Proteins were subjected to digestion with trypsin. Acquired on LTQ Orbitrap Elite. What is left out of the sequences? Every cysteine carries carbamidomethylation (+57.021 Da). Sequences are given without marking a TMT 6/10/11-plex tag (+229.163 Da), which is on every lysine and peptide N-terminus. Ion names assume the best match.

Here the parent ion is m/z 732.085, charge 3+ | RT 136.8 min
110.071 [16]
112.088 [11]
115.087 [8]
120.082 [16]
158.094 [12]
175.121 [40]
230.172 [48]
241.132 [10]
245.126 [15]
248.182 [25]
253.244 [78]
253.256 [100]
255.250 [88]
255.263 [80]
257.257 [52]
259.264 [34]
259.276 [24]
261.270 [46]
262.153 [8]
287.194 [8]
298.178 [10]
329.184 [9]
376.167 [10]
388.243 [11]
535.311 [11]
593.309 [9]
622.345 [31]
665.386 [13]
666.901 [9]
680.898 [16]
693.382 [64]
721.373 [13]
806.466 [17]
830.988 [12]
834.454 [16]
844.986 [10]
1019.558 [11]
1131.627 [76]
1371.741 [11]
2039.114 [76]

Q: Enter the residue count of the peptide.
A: Its length is 18 residues.

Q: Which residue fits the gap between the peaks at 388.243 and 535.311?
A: The difference is 147.068, which corresponds to phenylalanine (F), residue mass 147.068.

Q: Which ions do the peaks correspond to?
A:
- 175.12: y1 +R
- 262.15: y2 +S
- 593.31: y5 +SIM
- 721.37: y6 +Q
- 834.45: y7 +I
- 1131.63: y10 +PTV
- 287.19: b1 +G
- 388.24: b2 +T
- 535.31: b3 +F
- 622.35: b4 +S
- 693.38: b5 +A
- 806.47: b6 +I
- 680.90: b11++
- 844.99: b14++ +IQS
- 158.09: y1-NH3
- 245.13: y2-NH3
- 376.17: y3-NH3
- 1371.74: y12-NH3
- 665.39: a5
- 298.18: internal PTV
- 329.18: internal IQS
- 112.09: Imm-R-NH3
- 120.08: Imm-F
- 230.17: intact tag

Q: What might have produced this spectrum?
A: GTFSAITRPTVIQSIMSR
Assignment confidence: firm, 99%

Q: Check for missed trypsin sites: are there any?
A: None were missed.

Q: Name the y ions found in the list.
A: y1, y2, y5, y6, y7 and y10.

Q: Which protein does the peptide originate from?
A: E3 UFM1-protein ligase 1-like N-terminal domain-containing protein (MGAL_10B083508, A0A8B6DA50), residues 191 to 208.